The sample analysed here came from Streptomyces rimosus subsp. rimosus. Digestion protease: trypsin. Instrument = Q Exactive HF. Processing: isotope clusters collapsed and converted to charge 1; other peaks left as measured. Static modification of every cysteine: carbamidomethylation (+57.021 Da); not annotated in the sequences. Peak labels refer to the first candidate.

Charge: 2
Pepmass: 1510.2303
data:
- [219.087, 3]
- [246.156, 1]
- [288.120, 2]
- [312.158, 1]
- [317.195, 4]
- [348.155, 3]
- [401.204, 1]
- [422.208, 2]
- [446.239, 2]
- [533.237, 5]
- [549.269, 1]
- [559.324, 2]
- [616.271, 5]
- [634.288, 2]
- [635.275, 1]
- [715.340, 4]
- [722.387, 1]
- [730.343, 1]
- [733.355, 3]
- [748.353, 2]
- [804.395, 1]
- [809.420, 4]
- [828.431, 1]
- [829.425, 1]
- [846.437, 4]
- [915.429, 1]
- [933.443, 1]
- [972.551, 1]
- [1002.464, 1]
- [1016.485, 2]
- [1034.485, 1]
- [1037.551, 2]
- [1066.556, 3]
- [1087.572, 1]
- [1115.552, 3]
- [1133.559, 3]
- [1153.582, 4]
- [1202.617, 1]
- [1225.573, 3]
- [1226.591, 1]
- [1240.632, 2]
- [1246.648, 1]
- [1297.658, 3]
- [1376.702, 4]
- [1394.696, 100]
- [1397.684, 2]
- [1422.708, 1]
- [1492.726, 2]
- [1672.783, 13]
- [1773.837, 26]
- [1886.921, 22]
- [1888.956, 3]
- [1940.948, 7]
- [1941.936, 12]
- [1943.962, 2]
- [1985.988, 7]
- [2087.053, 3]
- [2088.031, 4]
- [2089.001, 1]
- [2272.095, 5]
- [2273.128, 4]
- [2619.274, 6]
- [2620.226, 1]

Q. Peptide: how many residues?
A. Its length is 29 residues.

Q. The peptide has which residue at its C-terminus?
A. It is arginine (R).

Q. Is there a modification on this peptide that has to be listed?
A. No, nothing to report.

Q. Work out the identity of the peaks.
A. 246.16: y2, 317.20: y3, 446.24: y4, 559.32: y5, 722.39: y6, 809.42: y7, 1066.56: y10, 1153.58: y11, 1240.63: y12, 1297.66: y13, 1394.70: y14, 1672.78: y16, 1773.84: y17, 1886.92: y18, 1985.99: y19, 2087.05: y20, 2272.10: y22, 2619.27: y25, 401.20: b4, 748.35: b7, 933.44: b9, 1034.49: b10, 1133.56: b11, 1246.65: b12, 1376.70: y14-H2O, 312.16: b3-H2O, 730.34: b7-H2O, 915.43: b9-H2O, 1016.49: b10-H2O, 1115.55: b11-H2O, 1492.73: b14-H2O, 288.12: SEA internal, 348.16: PSY internal, 533.24: PSYGQ internal, 634.29: PSYGQT internal

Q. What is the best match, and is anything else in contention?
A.
- ISEAPSYGQTVLTYDPGSSGSLSYLEAAR: almost certain, 99%

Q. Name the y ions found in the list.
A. y2, y3, y4, y5, y6, y7, y10, y11, y12, y13, y14, y16, y17, y18, y19, y20, y22 and y25.